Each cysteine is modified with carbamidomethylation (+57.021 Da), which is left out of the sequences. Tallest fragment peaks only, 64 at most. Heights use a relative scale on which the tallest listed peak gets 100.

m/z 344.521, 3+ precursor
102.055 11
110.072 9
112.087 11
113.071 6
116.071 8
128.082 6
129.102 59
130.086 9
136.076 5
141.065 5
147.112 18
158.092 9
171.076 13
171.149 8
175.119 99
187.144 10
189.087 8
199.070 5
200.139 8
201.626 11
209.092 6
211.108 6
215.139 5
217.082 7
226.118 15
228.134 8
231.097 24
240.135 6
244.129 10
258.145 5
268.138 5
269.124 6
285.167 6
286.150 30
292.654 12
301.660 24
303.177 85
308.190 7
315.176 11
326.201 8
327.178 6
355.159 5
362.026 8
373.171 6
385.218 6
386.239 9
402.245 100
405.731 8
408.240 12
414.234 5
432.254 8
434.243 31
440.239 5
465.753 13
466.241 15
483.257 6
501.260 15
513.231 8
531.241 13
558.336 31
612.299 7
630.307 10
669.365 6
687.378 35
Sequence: TDKEGVVQR (confidence 0.99)
Molecular formula: C42H74N14O16
Calculated monoisotopic mass: 1030.5407 Da
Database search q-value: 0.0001
Neutral mass: 1030.541 Da
Stretches of unproven order: none
Peak labels:
102.055 11 imm. E
110.072 9 ?
112.087 11 imm. R-17
113.071 6 ?
116.071 8 ?
128.082 6 ?
129.102 59 ?
130.086 9 ?
136.076 5 ?
141.065 5 ?
147.112 18 ?
158.092 9 y1-17
171.076 13 ?
171.149 8 ?
175.119 99 y1
187.144 10 ?
189.087 8 a2
199.070 5 b2-18
200.139 8 internal-VQ-28
201.626 11 y3^2
209.092 6 ?
211.108 6 ?
215.139 5 ?
217.082 7 b2
226.118 15 ?
228.134 8 internal-VQ
231.097 24 ?
240.135 6 internal-KE-18
244.129 10 internal-DK
258.145 5 internal-KE
268.138 5 ?
269.124 6 ?
285.167 6 y2-18
286.150 30 y2-17
292.654 12 ?
301.660 24 ?
303.177 85 y2
308.190 7 ?
315.176 11 ?
326.201 8 ?
327.178 6 ?
355.159 5 internal-DKE-18
362.026 8 ?
373.171 6 internal-DKE
385.218 6 y3-17
386.239 9 ?
402.245 100 y3
405.731 8 ?
408.240 12 y7^2
414.234 5 internal-KEGV
432.254 8 ?
434.243 31 ?
440.239 5 ?
465.753 13 y8^2
466.241 15 ?
483.257 6 ?
501.260 15 ?
513.231 8 b5-18
531.241 13 b5
558.336 31 y5
612.299 7 b6-18
630.307 10 b6
669.365 6 y6-18
687.378 35 y6

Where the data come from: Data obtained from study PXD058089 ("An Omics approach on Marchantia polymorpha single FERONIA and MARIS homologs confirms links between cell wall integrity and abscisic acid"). organism=Marchantia polymorpha. Experimental condition: run type: fraction series; material: thallus with rhizoids; pooled conditions: Tak-1, Tak-2, Mpfer-1, Mpmri-1; extract: strong cation exchange fractionation; fraction: SCX fraction 7. Enzyme used for proteolysis: trypsin. Recorded with HCD fragmentation (instrument: Q Exactive Plus).